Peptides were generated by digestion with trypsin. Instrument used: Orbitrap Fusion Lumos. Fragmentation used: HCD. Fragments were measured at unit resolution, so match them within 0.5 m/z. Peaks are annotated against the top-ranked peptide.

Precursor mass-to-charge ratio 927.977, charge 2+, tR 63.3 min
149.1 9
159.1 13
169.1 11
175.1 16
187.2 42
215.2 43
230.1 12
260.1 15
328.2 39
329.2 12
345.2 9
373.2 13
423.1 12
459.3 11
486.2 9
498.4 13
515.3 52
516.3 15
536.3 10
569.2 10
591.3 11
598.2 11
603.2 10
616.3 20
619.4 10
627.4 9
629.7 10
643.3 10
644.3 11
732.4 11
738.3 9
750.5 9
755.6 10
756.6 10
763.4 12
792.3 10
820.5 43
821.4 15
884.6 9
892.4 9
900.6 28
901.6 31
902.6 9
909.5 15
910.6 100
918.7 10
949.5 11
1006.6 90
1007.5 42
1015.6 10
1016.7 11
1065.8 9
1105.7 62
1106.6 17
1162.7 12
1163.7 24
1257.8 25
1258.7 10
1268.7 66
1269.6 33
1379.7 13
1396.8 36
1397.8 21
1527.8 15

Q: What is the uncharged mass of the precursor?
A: 1853.939 Da = 2 × (m/z − 1.00728).

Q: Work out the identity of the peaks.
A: y1 +R = 175.1, y5 = 515.3, y6 +T = 616.3, y7 +F = 763.4, y8 +G = 820.5, y9 +E = 949.5, y10 +G = 1006.6, y11 +V = 1105.7, y12 +Y = 1268.7, y13 +Q = 1396.8, y14 +M = 1527.8, b2 +TL = 215.2, b3 +L = 328.2, b4 +M = 459.3, b6 +QY = 750.5, y5-NH3 = 498.4, y13-NH3 = 1379.7, y14-H2O^2 = 755.6, b6-H2O = 732.4, a2 = 187.2, y5 M+1 = 516.3, y8 M+1 = 821.4, y10 M+1 = 1007.5, y11 M+1 = 1106.6, y12 M+1 = 1269.6, y13 M+1 = 1397.8

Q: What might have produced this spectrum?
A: TLLMQYVGEGFTPGSVR (firm)

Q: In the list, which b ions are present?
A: b2, b3, b4 and b6.

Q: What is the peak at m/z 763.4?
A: The ion y7 accounts for m/z 763.4: the last 7 residues (FTPGSVR), charge 1+.